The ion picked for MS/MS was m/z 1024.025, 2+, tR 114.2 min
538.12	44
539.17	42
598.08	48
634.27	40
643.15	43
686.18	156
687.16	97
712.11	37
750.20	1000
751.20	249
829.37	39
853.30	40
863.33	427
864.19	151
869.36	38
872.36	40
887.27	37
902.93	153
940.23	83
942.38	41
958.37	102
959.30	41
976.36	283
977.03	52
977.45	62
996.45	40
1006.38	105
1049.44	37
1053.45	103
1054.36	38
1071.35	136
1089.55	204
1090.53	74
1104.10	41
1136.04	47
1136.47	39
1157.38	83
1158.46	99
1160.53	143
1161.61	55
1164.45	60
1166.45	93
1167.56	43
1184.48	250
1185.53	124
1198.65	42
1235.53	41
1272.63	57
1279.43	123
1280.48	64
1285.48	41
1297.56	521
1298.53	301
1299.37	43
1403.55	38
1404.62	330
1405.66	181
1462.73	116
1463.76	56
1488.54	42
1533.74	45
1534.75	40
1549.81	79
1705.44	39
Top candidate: EIVGDEPFALLLPDM(+15.99)IMK
Probability correct: 55%
Competing matches: EIVGDEPFALLLPDMIM(+15.99)K, probability 45%
Observed mass: 2046.035 Da
Ions assigned under the best match:
538.12: y4
750.20: y6
863.33: y7
976.36: y8
1089.55: y9
1160.53: y10
1404.62: y12
1533.74: y13
853.30: y15++
902.93: y16++
643.15: b6
887.27: b8
958.37: b9
1071.35: b10
1184.48: b11
1297.56: b12
869.36: b8-H2O
940.23: b9-H2O
1053.45: b10-H2O
1166.45: b11-H2O
1279.43: b12-H2O
751.20: y6 isotope
864.19: y7 isotope
1054.36: b10-H2O isotope
1090.53: y9 isotope
1161.61: y10 isotope
1167.56: b11-H2O isotope
1185.53: b11 isotope
1280.48: b12-H2O isotope
1298.53: b12 isotope
1405.66: y12 isotope
1534.75: y13 isotope

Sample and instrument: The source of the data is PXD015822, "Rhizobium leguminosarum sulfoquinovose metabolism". Organism: Rhizobium cf. leguminosarum. Experimental condition: material: whole cell lysate; treatment: sulfoquinovose. Protease used: trypsin. MS instrument: LTQ Orbitrap Elite | fragmentation: CID. Fragments were measured at unit resolution, so match them within 0.5 m/z.